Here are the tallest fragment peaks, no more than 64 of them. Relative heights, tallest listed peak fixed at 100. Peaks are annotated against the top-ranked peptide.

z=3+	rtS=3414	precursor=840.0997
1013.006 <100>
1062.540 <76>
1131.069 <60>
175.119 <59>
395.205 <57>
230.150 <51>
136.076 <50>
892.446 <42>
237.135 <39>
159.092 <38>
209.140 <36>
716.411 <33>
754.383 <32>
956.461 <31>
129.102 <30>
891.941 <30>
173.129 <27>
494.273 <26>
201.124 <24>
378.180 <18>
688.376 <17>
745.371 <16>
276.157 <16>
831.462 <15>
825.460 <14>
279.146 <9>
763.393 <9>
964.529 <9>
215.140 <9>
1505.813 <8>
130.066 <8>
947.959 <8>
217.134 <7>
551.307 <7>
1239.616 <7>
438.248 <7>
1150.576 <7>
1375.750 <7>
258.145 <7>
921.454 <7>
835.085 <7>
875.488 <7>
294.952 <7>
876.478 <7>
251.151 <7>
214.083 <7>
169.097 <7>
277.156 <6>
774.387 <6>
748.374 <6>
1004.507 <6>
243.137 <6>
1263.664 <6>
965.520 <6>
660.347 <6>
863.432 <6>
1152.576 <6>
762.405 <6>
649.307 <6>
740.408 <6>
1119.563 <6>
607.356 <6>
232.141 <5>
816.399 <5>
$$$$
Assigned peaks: y16++ (1013.006) | y17++ (1062.540) | y18++ (1131.069) | y1 (175.119) | b3 (395.205) | a2 (230.150) | imm Y (136.076) | y14++ isotope (892.446) | internal-HV (237.135) | imm W (159.092) | internal-HV-CO (209.140) | y18+++ (754.383) | y15++ (956.461) | y14++ (891.941) | b4 (494.273) | y6-NH3 (745.371) | y4++ (276.157) | internal-LE-CO (215.140) | y15-NH3++ (947.959) | y4 (551.307) | y7++ (438.248) | y9-NH3 (1150.576) | b2 (258.145) | y7 (875.488) | internal-LH (251.151) | internal-LY (277.156) | internal-LE (243.137) | y13++ (863.432) | y6 (762.405) | b5 (607.356) | y2 (232.141)
Proposed peptide: [Carbamidomethyl]-SLHVLEGC[Carbamidomethyl]WVLYELPNYRGR [70%]

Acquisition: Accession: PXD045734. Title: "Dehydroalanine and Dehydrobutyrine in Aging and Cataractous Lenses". The origin of the sample is Homo sapiens. Experimental condition: material: lens fiber cells; extract: urea-insoluble fraction; lens region: cortex. Peptides were generated by digestion with trypsin. The fragmentation method was HCD, and the measurements were made on Q Exactive.